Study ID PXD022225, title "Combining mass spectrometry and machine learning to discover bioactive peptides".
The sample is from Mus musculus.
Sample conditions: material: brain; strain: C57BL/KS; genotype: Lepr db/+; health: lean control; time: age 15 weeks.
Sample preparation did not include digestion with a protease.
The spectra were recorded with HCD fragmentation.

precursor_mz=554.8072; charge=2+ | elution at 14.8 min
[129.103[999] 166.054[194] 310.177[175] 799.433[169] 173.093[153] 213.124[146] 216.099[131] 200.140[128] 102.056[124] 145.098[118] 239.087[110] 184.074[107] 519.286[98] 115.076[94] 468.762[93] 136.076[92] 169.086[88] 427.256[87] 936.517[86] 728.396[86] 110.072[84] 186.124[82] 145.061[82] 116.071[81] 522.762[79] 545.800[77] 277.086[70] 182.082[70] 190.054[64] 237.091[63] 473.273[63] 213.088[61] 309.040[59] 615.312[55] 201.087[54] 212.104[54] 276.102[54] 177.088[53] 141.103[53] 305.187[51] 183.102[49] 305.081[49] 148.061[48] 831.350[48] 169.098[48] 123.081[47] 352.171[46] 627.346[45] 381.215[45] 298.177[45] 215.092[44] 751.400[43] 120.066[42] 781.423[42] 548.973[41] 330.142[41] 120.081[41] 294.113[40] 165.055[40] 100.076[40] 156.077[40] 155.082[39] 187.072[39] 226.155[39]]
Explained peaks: 182.082 is y1 +Y | 310.177 is y2 +K | 381.215 is y3 +A | 751.400 is y6 +QEL | 936.517 is y8 +GK | 468.762 is y8^2+ | 519.286 is y9^2+ +T | 173.093 is b2 +AT | 615.312 is b6 | 728.396 is b7 +L | 799.433 is b8 +A | 155.082 is b2-H2O | 212.104 is b3-H2O | 781.423 is b8-H2O | 145.098 is a2 | 545.800 is parent-H2O^2+ | 102.056 is imm E | 136.076 is imm Y
Candidates, best first:
1. ATGKQELAKY	0.99
Mods: none; Chemical formula: C49H81N13O16; Mass error: +6.7 ppm; Share of listed intensity explained: 29%; Bonds covered: 7 of 9; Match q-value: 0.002; Source protein: Somatostatin (Sst, P60041); Protein positions: 42-51; Taxon: Mus musculus; Observed mass: 1107.600 Da